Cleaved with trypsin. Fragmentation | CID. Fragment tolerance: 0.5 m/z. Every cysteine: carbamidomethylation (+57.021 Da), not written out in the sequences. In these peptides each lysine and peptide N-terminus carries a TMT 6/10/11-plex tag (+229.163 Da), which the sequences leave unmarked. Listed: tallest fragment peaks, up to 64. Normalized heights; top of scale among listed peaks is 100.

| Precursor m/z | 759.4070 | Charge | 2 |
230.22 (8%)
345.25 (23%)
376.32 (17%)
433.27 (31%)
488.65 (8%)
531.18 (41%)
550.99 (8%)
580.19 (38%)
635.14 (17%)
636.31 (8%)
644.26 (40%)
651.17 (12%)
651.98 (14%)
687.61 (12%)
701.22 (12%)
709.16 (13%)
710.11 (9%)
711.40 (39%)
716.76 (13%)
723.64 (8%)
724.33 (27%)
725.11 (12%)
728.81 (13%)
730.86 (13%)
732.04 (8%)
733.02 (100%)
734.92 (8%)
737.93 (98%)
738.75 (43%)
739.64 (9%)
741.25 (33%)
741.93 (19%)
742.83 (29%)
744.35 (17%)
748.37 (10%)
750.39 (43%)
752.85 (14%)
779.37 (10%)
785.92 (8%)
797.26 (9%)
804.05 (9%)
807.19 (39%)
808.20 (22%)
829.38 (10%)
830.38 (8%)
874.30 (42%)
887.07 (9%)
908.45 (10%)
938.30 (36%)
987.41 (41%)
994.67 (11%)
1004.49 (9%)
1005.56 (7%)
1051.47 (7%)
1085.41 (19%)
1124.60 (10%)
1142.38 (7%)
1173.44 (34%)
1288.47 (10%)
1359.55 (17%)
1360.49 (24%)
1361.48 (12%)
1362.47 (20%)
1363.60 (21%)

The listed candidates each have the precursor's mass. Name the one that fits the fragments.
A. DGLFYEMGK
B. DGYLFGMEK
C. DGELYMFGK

Best fit: C

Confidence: high, 99%
Ion assignments: y1 at 376.32; y2 at 433.27; y3 at 580.19; y4 at 711.40; y5 at 874.30; y6 at 987.41; y8 at 1173.44; b1 at 345.25; b3 at 531.18; b4 at 644.26; b5 at 807.19; b6 at 938.30; b7 at 1085.41; b8 at 1142.38; precursor-H2O²⁺ at 750.39; b5 iso1 at 808.20